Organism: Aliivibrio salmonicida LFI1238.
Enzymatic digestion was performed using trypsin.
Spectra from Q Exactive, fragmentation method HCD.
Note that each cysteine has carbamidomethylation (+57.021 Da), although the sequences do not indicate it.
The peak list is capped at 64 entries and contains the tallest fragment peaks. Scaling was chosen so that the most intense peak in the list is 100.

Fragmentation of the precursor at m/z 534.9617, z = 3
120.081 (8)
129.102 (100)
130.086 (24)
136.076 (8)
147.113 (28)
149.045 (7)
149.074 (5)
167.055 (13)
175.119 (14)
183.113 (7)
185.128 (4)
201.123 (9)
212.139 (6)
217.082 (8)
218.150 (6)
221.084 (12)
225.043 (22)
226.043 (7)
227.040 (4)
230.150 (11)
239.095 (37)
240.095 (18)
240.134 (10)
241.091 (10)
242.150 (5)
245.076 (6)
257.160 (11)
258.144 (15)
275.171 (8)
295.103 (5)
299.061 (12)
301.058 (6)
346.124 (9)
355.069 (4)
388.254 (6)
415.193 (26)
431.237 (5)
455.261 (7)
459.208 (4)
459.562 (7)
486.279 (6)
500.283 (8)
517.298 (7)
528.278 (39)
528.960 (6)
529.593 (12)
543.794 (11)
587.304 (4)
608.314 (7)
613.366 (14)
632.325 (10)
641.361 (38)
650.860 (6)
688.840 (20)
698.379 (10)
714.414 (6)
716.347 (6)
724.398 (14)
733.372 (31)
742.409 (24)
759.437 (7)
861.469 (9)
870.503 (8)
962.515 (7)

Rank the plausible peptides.
REELLTKTDELQK (very high)

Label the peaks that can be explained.
129.102 → y1-H2O
528.278 → b4
641.361 → b5
733.372 → y6
147.113 → y1
415.193 → b3
130.086 → y1-NH3
742.409 → b6
258.144 → y2-NH3
613.366 → a5
724.398 → b6-H2O
257.160 → y2-H2O
543.794 → b9²⁺
230.150 → TK internal
632.325 → y5
346.124 → TDE internal
861.469 → y7
870.503 → b7
500.283 → a4
217.082 → TD internal
275.171 → y2
517.298 → y4
608.314 → b10²⁺
962.515 → y8
212.139 → TK-H2O internal
714.414 → a6
388.254 → y3
245.076 → DE internal
528.960 → precursor-H2O³⁺
716.347 → y6-NH3
486.279 → b8²⁺
242.150 → LQ internal
431.237 → y7²⁺
459.208 → TDEL internal

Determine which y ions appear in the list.
y1, y2, y3, y4, y5, y6, y7 and y8.

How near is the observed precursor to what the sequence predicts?
theoretical_mz=534.9614; error=+0.5 ppm.